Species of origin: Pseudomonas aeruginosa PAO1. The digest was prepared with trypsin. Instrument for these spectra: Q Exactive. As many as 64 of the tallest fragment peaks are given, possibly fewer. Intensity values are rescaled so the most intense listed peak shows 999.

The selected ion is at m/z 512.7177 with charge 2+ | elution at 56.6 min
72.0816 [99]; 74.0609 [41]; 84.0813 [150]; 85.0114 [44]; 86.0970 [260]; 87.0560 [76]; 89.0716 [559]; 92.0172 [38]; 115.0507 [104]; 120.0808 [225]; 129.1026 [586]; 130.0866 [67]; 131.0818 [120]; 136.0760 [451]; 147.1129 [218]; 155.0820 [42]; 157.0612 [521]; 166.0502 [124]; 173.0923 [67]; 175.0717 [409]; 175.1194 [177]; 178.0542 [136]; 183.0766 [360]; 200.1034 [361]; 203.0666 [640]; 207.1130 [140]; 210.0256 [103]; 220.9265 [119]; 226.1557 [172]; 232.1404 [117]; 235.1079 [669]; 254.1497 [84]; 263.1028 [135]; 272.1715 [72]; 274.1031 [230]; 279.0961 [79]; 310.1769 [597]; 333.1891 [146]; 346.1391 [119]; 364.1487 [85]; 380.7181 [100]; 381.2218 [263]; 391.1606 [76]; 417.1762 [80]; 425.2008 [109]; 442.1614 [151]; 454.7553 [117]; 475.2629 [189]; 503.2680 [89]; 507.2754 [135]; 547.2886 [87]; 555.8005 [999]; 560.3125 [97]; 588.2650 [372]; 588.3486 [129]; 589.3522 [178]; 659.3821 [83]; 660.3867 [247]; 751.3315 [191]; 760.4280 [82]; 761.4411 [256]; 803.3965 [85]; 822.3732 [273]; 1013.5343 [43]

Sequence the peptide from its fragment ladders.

From precursor m/z 512.7177 and charge 2+, the neutral mass comes to 1023.421 Da.

Here is the y series, read from the C-terminus and starting from water plus a proton (19.018):
y1 147.1129: +128.0951 = K
y2 310.1769: +163.0640 = Y
y3 425.2008: +115.0239 = D
y4 588.2650: +163.0642 = Y
y5 751.3315: +163.0665 = Y
y6 822.3732: +71.0417 = A
The gap from the last y ion to the whole peptide (MH+) is 202.05, which corresponds to tentatively D + S, order unknown

The b-ion series, read from the N-terminus, with a start of 1.007 (one proton):
b2 203.0666: +202.0593 = tentatively A + M, or D + S, order unknown
b3 274.1031: +71.0365 = A

The steps fix [202.0593 Da]AYYDYK, where a mass stands for residues that they leave open.

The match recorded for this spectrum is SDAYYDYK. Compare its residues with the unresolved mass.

202.0593 Da is SD, whose residues add up to 202.059.
Whole peptide: calculated 1023.419 Da, measured 1023.421.

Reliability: 0.99
Labelled peaks: y1 = 147.1129 | y2 = 310.1769 | y3 = 425.2008 | y4 = 588.2650 | y5 = 751.3315 | y6 = 822.3732 | b2 = 203.0666 | b3 = 274.1031 | y1-H2O = 129.1026 | y1-NH3 = 130.0866 | a2 = 175.0717 | internal YYD = 442.1614 | K-NH3 immonium = 84.0813 | Y immonium = 136.0760
Likely co-fragmented peptide: DFTALKDRG (2+, m/z 511.77): y2 = 232.1404 | b2 = 263.1028 | b3 = 364.1487 | y4 = 475.2629 | y5 = 588.3486 | y6 = 659.3821 | y7 = 760.4280